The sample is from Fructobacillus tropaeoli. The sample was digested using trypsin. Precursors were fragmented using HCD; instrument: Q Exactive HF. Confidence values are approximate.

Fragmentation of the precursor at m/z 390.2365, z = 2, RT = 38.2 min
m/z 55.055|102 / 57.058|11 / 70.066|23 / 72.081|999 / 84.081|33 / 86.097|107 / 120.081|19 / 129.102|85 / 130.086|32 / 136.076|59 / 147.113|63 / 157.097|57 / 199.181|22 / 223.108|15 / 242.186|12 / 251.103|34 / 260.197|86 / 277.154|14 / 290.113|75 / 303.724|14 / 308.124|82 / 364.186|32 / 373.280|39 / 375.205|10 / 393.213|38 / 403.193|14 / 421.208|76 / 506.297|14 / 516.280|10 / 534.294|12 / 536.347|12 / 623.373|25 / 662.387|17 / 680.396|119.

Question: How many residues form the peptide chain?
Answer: 7 residues.

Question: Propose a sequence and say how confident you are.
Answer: VGSYLLK (confidence 0.99)

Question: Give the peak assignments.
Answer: Imm-V = 72.081, Imm-K-NH3 = 84.081, Imm-L/I = 86.097, a2 = 129.102, y1-NH3 = 130.086, Imm-Y = 136.076, y1 = 147.113, b2 = 157.097, int(SY-CO) = 223.108, y2-H2O = 242.186, int(SY) = 251.103, y2 = 260.197, int(YL) = 277.154, int(GSY-H2O) = 290.113, int(GSY) = 308.124, int(SYL) = 364.186, y3 = 373.280, int(GSYL) = 421.208, y4 = 536.347, y5 = 623.373, y6-H2O = 662.387, y6 = 680.396

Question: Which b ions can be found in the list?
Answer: b2.

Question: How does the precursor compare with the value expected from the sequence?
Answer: Against the calculated m/z of 390.2367, the error is -0.6 ppm.

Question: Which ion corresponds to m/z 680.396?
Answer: The signal at m/z 680.396 corresponds to y6, namely the last 6 residues (GSYLLK), charge 1+.